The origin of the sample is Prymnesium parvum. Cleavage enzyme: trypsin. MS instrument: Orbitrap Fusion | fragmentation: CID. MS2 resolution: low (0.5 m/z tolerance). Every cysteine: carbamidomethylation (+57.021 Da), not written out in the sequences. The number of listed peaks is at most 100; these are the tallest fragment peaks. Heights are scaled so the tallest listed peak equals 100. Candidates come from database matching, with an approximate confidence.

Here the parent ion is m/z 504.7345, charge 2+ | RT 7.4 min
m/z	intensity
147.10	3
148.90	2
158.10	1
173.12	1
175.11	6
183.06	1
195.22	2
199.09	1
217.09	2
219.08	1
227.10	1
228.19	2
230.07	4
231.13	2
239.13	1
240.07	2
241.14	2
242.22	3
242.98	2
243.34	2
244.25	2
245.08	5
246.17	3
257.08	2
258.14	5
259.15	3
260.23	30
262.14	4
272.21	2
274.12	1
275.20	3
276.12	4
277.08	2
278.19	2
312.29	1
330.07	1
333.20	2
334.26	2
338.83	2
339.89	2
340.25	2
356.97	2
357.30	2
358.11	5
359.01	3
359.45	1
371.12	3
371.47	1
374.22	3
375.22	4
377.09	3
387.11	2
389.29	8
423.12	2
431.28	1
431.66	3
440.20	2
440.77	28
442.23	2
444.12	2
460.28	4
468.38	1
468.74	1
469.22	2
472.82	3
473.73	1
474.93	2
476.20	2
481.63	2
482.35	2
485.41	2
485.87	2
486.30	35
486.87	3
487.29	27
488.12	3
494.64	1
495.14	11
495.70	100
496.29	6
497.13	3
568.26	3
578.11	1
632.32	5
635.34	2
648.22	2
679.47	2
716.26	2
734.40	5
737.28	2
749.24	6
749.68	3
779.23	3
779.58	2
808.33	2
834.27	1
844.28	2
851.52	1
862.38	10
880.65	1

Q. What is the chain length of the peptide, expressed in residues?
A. Residues: 9.

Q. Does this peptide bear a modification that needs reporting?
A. Modified: yes (oxidation on M4).

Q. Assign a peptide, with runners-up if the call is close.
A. GATM[+15.9949]EEVQK
Probability: 99%

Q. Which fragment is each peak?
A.
m/z 147.10: y1
m/z 230.07: b3
m/z 258.14: y2-NH3
m/z 275.20: y2
m/z 357.30: y3-NH3
m/z 374.22: y3
m/z 377.09: b4
m/z 440.77: y7(2+)
m/z 486.30: y4-NH3
m/z 495.70: precursor-H2O(2+)
m/z 632.32: y5
m/z 734.40: b7
m/z 844.28: b8-H2O
m/z 862.38: b8

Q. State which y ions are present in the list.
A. y1, y2, y3, y5 and y7.

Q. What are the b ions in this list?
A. b3, b4, b7 and b8.

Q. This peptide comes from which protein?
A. Phosphoribulokinase, chloroplastic (PRK, Q24LS8), residues 200 to 208; number of other genes with the same peptide: 1.

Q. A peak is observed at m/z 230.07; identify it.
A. mz=230.07; ion=b3; description=the first 3 residues (GAT), charge 1+